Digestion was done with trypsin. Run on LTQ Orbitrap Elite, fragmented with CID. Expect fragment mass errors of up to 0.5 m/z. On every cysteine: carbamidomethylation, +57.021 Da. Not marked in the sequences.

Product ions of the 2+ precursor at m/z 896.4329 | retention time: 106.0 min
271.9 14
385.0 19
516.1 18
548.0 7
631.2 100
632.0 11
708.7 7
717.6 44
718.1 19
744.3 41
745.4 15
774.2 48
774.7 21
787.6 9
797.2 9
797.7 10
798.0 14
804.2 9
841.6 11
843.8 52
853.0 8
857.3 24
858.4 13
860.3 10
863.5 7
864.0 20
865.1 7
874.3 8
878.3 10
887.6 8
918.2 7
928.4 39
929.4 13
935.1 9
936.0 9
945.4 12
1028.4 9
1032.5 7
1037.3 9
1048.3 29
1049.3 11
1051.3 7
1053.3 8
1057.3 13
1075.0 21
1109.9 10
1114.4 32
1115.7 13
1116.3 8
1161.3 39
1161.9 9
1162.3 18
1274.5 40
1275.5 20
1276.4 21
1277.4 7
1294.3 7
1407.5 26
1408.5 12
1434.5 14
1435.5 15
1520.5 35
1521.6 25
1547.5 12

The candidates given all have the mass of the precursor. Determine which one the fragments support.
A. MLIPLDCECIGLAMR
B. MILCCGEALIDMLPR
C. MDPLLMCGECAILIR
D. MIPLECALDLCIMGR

B, that is, MILCCGEALIDMLPR.

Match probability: 99%
Fragment matches: 631.2 = y5+; 774.2 = y13++; 717.6 = y12++; 744.3 = y6+; 1274.5 = y11+; 928.4 = y8+; 1161.3 = b10+; 1520.5 = b13+; 1114.4 = y10+; 1048.3 = b9+; 1407.5 = b12+; 1521.6 = b13+ 13C; 857.3 = y7+; 1276.4 = b11+; 1275.5 = y11+ 13C; 864.0 = b7+; 385.0 = y3+; 516.1 = y4+; 745.4 = y6+ 13C; 1435.5 = y12+ 13C; 1434.5 = y12+; 271.9 = y2+; 858.4 = y7+ 13C; 929.4 = y8+ 13C; 1057.3 = y9+; 1547.5 = y13+; 1408.5 = b12+ 13C; 1049.3 = b9+ 13C; 632.0 = y5+ 13C; 935.1 = b8+; 865.1 = b7+ 13C; 1277.4 = b11+ 13C; 918.2 = b8-NH3+; 708.7 = y12-H2O++